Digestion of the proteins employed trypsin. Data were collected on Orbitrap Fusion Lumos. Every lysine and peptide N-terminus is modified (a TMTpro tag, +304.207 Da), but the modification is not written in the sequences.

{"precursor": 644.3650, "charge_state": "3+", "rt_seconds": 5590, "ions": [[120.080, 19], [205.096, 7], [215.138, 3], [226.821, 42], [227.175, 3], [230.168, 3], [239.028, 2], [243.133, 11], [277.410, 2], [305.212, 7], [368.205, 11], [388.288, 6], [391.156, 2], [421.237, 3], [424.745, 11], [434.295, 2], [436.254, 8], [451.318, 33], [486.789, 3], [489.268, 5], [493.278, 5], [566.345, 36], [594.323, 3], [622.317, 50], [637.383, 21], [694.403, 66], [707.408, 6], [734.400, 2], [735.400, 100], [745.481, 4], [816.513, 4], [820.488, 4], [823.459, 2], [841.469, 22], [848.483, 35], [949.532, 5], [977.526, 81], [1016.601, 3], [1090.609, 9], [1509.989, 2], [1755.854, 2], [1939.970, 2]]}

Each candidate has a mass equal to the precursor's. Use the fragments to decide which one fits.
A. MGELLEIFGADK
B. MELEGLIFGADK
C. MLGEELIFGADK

Pick A, MGELLEIFGADK. A count of matched b and y ions gives 13 for A, 9 for B and 10 for C.

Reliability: secure, 99%
Labelled peaks: 120.08 -> imm(F); 205.10 -> int FG; 215.14 -> int EL-CO; 227.18 -> int LL; 243.13 -> int EL; 305.21 -> whole tag; 421.24 -> y5^2; 434.30 -> y1-NH3; 436.25 -> b1; 451.32 -> y1; 493.28 -> b2; 566.35 -> y2; 594.32 -> a3; 622.32 -> b3; 637.38 -> y3; 694.40 -> y4; 707.41 -> a4; 735.40 -> b4; 820.49 -> a5; 823.46 -> y5-H2O; 841.47 -> y5; 848.48 -> b5; 949.53 -> a6; 977.53 -> b6; 1090.61 -> b7